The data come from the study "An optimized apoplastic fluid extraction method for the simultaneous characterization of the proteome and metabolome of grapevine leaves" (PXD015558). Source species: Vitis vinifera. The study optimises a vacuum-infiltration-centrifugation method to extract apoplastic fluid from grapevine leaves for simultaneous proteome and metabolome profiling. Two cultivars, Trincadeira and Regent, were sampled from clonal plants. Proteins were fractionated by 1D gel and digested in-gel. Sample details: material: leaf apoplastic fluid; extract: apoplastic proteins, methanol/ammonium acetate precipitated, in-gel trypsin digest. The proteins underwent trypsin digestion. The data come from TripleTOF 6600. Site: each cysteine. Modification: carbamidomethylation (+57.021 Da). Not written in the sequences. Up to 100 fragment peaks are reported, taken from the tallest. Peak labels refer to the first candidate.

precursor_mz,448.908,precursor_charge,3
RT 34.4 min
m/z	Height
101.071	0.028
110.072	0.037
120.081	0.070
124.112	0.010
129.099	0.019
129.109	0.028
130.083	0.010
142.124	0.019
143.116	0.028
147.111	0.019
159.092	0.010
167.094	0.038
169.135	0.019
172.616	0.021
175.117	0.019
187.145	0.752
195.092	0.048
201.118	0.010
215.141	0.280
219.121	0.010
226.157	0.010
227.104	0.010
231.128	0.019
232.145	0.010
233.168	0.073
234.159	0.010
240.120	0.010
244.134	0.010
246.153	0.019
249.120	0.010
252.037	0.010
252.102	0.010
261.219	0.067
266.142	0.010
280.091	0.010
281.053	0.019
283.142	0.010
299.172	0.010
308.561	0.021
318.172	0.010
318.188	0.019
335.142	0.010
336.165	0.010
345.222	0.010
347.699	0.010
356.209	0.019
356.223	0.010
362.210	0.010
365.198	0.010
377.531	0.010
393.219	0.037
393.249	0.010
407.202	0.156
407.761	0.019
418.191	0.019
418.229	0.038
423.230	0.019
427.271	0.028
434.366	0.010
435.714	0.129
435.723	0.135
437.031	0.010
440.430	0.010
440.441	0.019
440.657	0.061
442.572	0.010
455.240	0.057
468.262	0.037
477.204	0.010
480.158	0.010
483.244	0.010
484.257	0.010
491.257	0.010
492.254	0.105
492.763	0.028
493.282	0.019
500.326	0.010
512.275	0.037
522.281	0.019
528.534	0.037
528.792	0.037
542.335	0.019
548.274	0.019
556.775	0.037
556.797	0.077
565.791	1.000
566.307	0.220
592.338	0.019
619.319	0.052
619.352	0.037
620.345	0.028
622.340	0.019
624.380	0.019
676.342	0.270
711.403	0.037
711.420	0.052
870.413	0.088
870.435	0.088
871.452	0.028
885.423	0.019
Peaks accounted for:
175.117  y1 +R
246.153  y2 +A
393.219  y3 +F
522.281  y4 +E
619.319  y5 +P
676.342  y6 +G
407.202  y7++ +H
870.413  y8 +G
435.714  y8++
492.254  y9++ +I
565.791  y10++ +F
377.531  y10+++
622.340  y11++ +I
215.141  b2 +TI
362.210  b3 +F
483.244  y9-H2O++
556.775  y10-H2O++
187.145  a2
227.104  internal PE
365.198  internal IGHG
455.240  internal FIGH
110.072  H immonium
120.081  F immonium
492.763  y9++ 13C
Candidates, best first:
1) TIFIGHGPEFAR (0.99)
Mods: none
Formula: C63H93N17O16
Intensity explained: 62%
Bond coverage: 11 of 11
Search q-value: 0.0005
Residues the ladder does not order: none